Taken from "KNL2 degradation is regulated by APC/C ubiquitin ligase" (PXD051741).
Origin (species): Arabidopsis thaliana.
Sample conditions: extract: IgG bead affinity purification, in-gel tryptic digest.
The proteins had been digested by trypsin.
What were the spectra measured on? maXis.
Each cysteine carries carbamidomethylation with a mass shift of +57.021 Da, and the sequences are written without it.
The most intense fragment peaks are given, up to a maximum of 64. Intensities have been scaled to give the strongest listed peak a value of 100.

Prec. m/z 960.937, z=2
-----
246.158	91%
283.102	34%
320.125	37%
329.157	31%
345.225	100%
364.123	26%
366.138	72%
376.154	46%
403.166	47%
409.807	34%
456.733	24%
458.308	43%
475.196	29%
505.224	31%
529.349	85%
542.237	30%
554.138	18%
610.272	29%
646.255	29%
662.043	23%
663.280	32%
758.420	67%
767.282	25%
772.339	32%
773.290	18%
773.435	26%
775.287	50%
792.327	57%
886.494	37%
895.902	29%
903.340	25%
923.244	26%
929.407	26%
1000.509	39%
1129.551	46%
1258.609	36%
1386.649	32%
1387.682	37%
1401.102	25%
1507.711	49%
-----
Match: TAM[Oxidation]TNQEENQNDALVAR
Conf.: 99%
Chemical formula: C75H125N25O32S
Share of listed intensity explained: 52%
Bond coverage: 10 of 16
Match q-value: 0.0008
Stretches of unproven order: T1-M3, T4-N5, N9-Q10, N11-D12, A16-R17
Ion assignments:
ion	m/z
y2	246.16
b3	320.13
y3	345.23
b4-H2O	403.17
y4	458.31
y5	529.35
b6-NH3	646.26
b6	663.28
y7	758.42
b7-NH3	775.29
b7	792.33
b8-H2O	903.34
y9	1000.51
y10	1129.55
y11	1258.61
y12	1386.65